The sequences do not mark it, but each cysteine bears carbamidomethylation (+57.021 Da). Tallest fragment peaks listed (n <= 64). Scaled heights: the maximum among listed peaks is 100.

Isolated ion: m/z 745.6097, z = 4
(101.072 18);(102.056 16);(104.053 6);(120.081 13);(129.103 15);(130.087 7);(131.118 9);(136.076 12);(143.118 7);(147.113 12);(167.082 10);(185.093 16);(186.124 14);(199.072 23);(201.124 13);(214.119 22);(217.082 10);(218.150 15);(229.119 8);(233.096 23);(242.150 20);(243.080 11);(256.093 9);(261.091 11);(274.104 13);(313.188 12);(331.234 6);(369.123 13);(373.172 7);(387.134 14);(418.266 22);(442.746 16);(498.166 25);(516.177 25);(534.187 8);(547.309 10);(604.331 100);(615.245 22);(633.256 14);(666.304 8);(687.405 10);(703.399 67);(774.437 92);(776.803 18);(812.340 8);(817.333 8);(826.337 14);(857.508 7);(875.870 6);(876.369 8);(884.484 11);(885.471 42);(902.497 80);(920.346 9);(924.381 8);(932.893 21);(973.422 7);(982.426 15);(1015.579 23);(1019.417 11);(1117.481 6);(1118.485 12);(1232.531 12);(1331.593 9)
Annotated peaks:
* 147.11 = y(1) +K
* 218.15 = y(2) +A
* 331.23 = y(3) +L
* 418.27 = y(4) +S
* 547.31 = y(5) +E
* 604.33 = y(6) +G
* 703.40 = y(7) +V
* 774.44 = y(8) +A
* 902.50 = y(9) +Q
* 1015.58 = y(10) +L
* 261.09 = b(2) +EM
* 534.19 = b(5) +GSE
* 633.26 = b(6) +V
* 776.80 = b(14)++
* 826.34 = b(15)++ +V
* 875.87 = b(16)++ +V
* 932.89 = b(17)++ +N
* 982.43 = b(18)++ +V
* 129.10 = y(1)-H2O
* 130.09 = y(1)-NH3
* 201.12 = y(2)-NH3
* 884.48 = y(9)-H2O
* 885.47 = y(9)-NH3
* 442.75 = y(9)-H2O++
* 243.08 = b(2)-H2O
* 387.13 = b(4)-H2O
* 516.18 = b(5)-H2O
* 615.25 = b(6)-H2O
* 817.33 = b(15)-H2O++
* 924.38 = b(17)-NH3++
* 973.42 = b(18)-H2O++
* 102.06 = a(1)
* 233.10 = a(2)
* 186.12 = internal VN-CO
* 199.07 = internal SE-H2O
* 214.12 = internal VN
* 217.08 = internal SE
* 229.12 = internal EV
* 242.15 = internal LQ
* 256.09 = internal GSE-H2O
* 274.10 = internal GSE
* 313.19 = internal VVN
* 373.17 = internal EKD
* 101.07 = imm Q
* 104.05 = imm M
* 876.37 = b(16)++ isotope
Peptide call: EMGSEVSEDSEEKDVVNVLQAVGESLAK at M+1
P(correct): 90%
PTMs: none | Chemical formula: C123H204N32O51S | Calculated monoisotopic mass: 2977.4074 Da | Bond coverage: 17 of 27 | Protein match: GRIP and coiled-coil domain-containing protein 2 (GCC2, Q8IWJ2) | Location: 765-792 | Species: Homo sapiens | Residues the ladder does not order: E1-M2, G3-E5, S7-D14

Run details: The sample is from Homo sapiens. The sample: material: kidney tissue; method: LC-MS/MS, Q Exactive HF. Proteolysis: trypsin. Fragmentation mode: HCD.